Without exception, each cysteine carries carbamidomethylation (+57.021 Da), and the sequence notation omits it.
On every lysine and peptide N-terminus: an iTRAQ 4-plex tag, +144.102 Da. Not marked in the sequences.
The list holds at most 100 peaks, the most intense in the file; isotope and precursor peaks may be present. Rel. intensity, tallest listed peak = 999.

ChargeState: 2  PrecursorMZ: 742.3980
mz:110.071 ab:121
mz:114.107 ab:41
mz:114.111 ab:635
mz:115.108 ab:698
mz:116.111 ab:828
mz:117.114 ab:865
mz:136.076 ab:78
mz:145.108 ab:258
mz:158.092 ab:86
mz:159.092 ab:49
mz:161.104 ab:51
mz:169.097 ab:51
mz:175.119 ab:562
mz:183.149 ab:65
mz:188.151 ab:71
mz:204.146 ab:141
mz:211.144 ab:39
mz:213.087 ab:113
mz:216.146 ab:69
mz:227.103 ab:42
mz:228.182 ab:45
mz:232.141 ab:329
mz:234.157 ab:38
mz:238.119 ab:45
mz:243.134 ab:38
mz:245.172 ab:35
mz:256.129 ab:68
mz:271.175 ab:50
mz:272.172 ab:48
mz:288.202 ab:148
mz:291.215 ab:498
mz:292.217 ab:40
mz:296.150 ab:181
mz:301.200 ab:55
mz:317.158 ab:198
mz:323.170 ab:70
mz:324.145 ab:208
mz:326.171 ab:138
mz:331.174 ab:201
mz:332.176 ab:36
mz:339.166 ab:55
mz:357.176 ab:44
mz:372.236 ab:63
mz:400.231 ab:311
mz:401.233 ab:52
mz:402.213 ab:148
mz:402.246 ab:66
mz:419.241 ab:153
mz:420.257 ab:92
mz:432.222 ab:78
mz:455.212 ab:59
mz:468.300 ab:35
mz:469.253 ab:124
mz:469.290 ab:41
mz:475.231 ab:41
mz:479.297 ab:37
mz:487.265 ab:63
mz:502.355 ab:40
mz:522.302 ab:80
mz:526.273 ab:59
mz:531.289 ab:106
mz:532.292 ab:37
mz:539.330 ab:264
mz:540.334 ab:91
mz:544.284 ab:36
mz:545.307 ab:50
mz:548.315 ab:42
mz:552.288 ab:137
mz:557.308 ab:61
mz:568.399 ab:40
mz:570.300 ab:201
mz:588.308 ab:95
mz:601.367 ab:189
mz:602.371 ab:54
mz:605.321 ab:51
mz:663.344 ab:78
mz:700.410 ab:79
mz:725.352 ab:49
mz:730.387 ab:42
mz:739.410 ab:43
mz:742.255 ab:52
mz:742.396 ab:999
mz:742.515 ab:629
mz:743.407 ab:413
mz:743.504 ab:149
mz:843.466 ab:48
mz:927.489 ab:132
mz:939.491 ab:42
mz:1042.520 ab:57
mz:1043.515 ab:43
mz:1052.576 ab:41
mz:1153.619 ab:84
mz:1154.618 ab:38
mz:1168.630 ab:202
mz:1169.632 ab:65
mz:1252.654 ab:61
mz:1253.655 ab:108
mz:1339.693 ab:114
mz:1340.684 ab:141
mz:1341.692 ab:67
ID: SPLDSTAEPPAVR
Estimated confidence: very high
Formula: C61[13C]3H106N17[15N]O22
Monoisotopic mass: 1482.7800 Da
Precursor mass error: +1.0 ppm
Intensity explained: 46%
Cleavages seen: 6 of 12
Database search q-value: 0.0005
Protein: SEC24 homolog C, COPII coat complex component (Sec24c, G3X972)
Location: 959-971
Assignments:
114.107: reporter ion
114.111: reporter ion
115.108: reporter ion
116.111: reporter ion
117.114: reporter ion
145.108: whole tag
158.092: y1-NH3+
175.119: y1+
204.146: a1+
232.141: b1+
301.200: a2+
326.171: internal PLD
522.302: y5-NH3+
539.330: y5+
540.334: y5+ iso1
557.308: b4+
739.410: y7+
742.396: prec++
927.489: y9+
1042.520: b9+
1043.515: b9+ iso1
1252.654: y12+

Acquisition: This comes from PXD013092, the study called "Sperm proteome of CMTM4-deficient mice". Derived from Mus musculus. The sample: material: sperm; itraq mix: Cmtm4 knockout and wild type. Protease: trypsin. Spectra from Q Exactive.